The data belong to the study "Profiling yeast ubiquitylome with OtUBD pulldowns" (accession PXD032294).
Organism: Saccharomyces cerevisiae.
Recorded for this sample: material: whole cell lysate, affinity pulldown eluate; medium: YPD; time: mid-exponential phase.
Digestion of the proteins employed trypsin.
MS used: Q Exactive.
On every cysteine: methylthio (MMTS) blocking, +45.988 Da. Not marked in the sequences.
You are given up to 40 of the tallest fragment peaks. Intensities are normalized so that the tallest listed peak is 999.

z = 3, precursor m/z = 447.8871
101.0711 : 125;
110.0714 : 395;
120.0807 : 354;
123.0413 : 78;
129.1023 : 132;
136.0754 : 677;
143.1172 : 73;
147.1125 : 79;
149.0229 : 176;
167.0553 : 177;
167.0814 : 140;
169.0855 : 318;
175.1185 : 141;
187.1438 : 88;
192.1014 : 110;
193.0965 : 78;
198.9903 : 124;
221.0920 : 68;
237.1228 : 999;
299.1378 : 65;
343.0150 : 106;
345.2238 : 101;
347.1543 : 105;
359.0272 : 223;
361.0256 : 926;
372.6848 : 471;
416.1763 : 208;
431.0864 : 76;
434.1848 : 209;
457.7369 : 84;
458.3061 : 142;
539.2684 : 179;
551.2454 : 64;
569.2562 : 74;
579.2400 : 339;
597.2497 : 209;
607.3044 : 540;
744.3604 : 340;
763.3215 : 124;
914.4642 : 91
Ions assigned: y1 = 175.1185, y3 = 345.2238, y4 = 458.3061, y5 = 607.3044, y6 = 744.3604, y6²⁺ = 372.6848, y8 = 914.4642, y8²⁺ = 457.7369, y9²⁺ = 539.2684, a2 = 237.1228, internal YG-CO = 193.0965, internal YG = 221.0920, H immonium = 110.0714, Y immonium = 136.0754
Proposed peptide: TYYGIHCLAVR
Confidence: 99%
Chemical formula: C60H92N16O15S2; Calculated monoisotopic mass: 1340.6369 Da; Precursor mass error: +1.9 ppm; Explained intensity: 48%; Cleavages seen: 7 of 10; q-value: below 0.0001; Protein: 26S proteasome regulatory subunit RPN7 (RPN7, Q06103); Organism: Saccharomyces cerevisiae; Measured neutral mass: 1340.639 Da